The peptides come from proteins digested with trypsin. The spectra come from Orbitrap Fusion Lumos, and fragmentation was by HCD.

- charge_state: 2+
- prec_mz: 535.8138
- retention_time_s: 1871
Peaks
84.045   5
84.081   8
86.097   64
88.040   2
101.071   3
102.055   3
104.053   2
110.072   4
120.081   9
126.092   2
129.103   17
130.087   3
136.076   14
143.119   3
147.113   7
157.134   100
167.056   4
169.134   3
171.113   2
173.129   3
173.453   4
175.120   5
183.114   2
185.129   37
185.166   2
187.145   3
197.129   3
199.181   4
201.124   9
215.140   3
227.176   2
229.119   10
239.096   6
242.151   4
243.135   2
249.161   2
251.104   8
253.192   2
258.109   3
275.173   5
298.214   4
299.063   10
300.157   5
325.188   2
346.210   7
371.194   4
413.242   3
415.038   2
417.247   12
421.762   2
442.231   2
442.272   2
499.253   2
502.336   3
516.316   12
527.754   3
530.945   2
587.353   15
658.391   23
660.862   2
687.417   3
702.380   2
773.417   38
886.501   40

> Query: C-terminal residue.
Lysine, K.

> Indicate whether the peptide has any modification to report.
Modifications to report: none.

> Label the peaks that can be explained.
* 147.113 = y(1)
* 275.173 = y(3)
* 346.210 = y(4)
* 417.247 = y(5)
* 516.316 = y(6)
* 587.353 = y(7)
* 658.391 = y(8)
* 773.417 = y(9)
* 886.501 = y(10)
* 185.129 = b(2)
* 298.214 = b(3)
* 413.242 = b(4)
* 129.103 = y(1)-H2O
* 130.087 = y(1)-NH3
* 201.124 = y(2)-NH3
* 157.134 = a(2)
* 143.119 = int(AV-CO)
* 171.113 = int(AV)
* 199.181 = int(IL-CO)
* 227.176 = int(IL)
* 229.119 = int(LD)
* 242.151 = int(AAV)
* 258.109 = int(DAA)
* 300.157 = int(LDA)
* 371.194 = int(LDAA)
* 84.081 = imm(K-NH3)
* 86.097 = imm(L/I)
* 88.040 = imm(D)

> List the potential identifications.
AILDAAVAAGAK (prob. 99%)

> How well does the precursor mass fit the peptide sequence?
A theoretical m/z of 535.8139 puts the error at -0.1 ppm.